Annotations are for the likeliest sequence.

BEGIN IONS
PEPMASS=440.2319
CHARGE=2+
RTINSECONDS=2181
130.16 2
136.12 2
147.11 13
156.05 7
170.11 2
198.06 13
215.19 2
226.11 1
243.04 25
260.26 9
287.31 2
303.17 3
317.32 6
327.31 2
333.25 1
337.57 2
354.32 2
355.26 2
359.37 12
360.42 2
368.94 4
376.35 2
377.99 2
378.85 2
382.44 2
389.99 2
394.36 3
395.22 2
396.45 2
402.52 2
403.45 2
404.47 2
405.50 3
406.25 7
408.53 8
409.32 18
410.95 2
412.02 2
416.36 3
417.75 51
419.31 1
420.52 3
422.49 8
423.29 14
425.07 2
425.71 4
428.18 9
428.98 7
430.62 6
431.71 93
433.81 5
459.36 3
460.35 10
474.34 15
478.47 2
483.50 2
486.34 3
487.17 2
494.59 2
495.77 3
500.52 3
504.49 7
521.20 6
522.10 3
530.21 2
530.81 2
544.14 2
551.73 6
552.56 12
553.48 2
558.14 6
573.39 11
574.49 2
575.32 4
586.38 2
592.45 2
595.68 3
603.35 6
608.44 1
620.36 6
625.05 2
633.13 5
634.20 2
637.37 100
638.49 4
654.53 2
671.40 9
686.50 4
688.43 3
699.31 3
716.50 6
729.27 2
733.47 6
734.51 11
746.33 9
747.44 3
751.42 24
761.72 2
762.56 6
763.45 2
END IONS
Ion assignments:
147.11	y1
215.19	a2
243.04	b2
260.26	y2
359.37	y3
360.42	y3 M+1
406.25	b3
474.34	y4
521.20	b4
522.10	b4 M+1
603.35	b5-NH3
637.37	y5
638.49	y5 M+1
751.42	y6
Peptide matches:
1) (cam)-ANYDVLK | 80%
2) anything else | 20%
Precursor neutral mass: 878.449 Da

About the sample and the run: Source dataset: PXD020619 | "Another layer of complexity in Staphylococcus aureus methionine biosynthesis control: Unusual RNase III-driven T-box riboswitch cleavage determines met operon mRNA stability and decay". Organism(s): Staphylococcus aureus subsp. aureus str. Newman. The study examines how a T-box riboswitch and RNase III/RNase J-mediated RNA decay control the methionine biosynthesis operon metICFE-mdh in Staphylococcus aureus. For proteomics, bacteria grown in chemically defined medium without methionine were given methionine and sampled over time, both for label-free protein quantification and for protein half-life determination by a SILAC-style heavy/light arginine and lysine medium switch. The digest was prepared with trypsin. Fragmentation type: CID. Fragment tolerance: 0.5 m/z.